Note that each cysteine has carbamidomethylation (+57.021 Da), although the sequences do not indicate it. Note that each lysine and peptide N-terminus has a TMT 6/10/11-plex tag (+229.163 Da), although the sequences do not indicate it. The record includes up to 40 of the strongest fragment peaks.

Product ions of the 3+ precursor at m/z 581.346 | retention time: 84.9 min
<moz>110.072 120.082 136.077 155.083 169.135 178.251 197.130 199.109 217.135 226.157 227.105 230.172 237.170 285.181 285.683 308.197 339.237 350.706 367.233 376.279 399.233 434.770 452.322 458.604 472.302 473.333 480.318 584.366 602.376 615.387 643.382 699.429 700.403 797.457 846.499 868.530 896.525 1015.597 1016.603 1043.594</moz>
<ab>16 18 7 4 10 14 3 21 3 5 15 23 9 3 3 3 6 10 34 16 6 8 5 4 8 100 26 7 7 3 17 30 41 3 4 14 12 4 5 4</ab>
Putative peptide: HLYGPVFPEPK
Conf.: confident
Mods: only the fixed ones | Share of listed intensity explained: 89% | Bonds covered: 10 of 10 | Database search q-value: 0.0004 | Taxon: Desulfitobacterium hafniense | Observed mass: 1741.016 Da
Ions assigned: 110.07 imm H, 120.08 imm F, 136.08 imm Y, 155.08 GP internal, 169.14 PV-CO internal, 197.13 PV internal, 199.11 PE-CO internal, 227.11 PE internal, 230.17 whole tag, 237.17 y2++, 339.24 a1, 350.71 b4++, 367.23 b1, 376.28 y1, 399.23 b5++, 452.32 a2, 473.33 y2, 480.32 b2, 584.37 y3-H2O, 602.38 y3, 615.39 a3, 643.38 b3, 699.43 y4, 700.40 b4, 797.46 b5, 846.50 y5, 868.53 a6, 896.53 b6, 1015.60 a7, 1043.59 b7

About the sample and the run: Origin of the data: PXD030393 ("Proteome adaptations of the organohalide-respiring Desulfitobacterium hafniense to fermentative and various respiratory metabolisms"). Organism: Desulfitobacterium hafniense DCB-2. The sample: strain: DCB-2; material: cells; extract: OFF-Gel peptide fraction; fraction: 09. Digested with trypsin. Setup: Orbitrap Fusion Lumos, HCD.